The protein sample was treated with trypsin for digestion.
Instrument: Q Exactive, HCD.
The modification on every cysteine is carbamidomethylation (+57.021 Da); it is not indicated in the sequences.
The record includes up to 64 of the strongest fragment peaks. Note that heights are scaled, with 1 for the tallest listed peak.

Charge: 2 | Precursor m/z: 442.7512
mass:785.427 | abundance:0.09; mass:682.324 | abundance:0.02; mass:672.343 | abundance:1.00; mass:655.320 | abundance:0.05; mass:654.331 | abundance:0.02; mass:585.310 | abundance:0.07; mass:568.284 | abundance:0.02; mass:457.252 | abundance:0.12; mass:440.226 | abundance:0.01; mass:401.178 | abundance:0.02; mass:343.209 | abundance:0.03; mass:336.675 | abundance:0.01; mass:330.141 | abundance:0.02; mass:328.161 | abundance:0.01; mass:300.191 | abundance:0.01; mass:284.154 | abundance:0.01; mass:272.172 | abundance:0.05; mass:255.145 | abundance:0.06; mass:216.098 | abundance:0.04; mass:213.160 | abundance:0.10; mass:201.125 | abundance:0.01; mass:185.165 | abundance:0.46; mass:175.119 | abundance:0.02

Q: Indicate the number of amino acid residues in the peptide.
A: Its length is 8 residues.

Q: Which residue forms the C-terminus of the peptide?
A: Arginine, R.

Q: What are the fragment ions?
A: 175.119 -> y(1); 185.165 -> a(2); 201.125 -> int. IS; 213.160 -> b(2); 216.098 -> int. SQ; 255.145 -> y(2)-17; 272.172 -> y(2); 300.191 -> b(3); 328.161 -> y(6)-17^2; 330.141 -> int. SQN; 336.675 -> y(6)^2; 343.209 -> y(3); 401.178 -> int. SQNA; 440.226 -> y(4)-17; 457.252 -> y(4); 568.284 -> y(5)-17; 585.310 -> y(5); 654.331 -> y(6)-18; 655.320 -> y(6)-17; 672.343 -> y(6); 785.427 -> y(7)

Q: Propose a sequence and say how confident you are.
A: VISQNAPR (99%)

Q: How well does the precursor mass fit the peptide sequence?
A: Theoretical m/z 442.7511; mass error +0.3 ppm.

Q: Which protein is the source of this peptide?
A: Outer membrane protein c (oprC, O66812), residues 288 to 295.

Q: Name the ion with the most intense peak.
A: The signal at m/z 672.343 is annotated y(6): the last 6 residues (SQNAPR), charge 1+.